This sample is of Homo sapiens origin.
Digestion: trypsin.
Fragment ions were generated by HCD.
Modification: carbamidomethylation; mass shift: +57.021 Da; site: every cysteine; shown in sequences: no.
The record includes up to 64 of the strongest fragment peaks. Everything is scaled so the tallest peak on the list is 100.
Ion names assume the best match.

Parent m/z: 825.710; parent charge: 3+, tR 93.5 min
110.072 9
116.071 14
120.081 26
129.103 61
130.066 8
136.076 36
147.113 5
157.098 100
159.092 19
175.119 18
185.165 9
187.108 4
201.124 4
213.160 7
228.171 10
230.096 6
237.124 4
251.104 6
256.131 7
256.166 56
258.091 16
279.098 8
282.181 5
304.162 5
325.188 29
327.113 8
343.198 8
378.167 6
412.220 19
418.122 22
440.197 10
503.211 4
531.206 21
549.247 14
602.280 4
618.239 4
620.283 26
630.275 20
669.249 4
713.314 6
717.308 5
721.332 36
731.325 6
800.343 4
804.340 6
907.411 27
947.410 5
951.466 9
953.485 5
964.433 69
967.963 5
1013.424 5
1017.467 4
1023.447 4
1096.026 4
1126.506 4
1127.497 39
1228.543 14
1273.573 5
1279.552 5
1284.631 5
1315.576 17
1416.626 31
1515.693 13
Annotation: 175.119 = y1 +R; 304.162 = y2 +E; 549.247 = y4 +NM; 620.283 = y5 +A; 721.332 = y6 +T; 907.411 = y7 +W; 964.433 = y8 +G; 1127.497 = y9 +Y; 1228.543 = y10 +T; 1315.576 = y11 +S; 1416.626 = y12 +T; 1515.693 = y13 +V; 1023.447 = y17 2+; 157.098 = b1 +(carb)-L; 256.166 = b2 +V; 343.198 = b3 +S; 947.410 = y8-NH3; 325.188 = b3-H2O; 412.220 = b4-H2O; 129.103 = a1; 228.171 = a2; 185.165 = IV-CO internal; 187.108 = VS internal; 201.124 = VT internal; 213.160 = IV internal; 230.096 = PC-CO internal; 258.091 = PC internal; 418.122 = PCC internal; 531.206 = PCCI internal; 630.275 = PCCIV internal; 731.325 = PCCIVT internal; 136.076 = imm Y; 159.092 = imm W
Best match: (carb)-LVSSPCCIVTSTYGWTANMER - 99%
Elemental formula: C104H163N29O35S3
Calculated monoisotopic mass: 2474.1029 Da
Explained intensity: 79%
Backbone bonds with an ion: 16 of 20
Source protein: Heat shock protein HSP 90-beta (HSP90AB1, P08238)
Location: 584-604
Precursor neutral mass: 2474.108 Da
Residues whose order the peaks leave open: P5-I8, N18-M19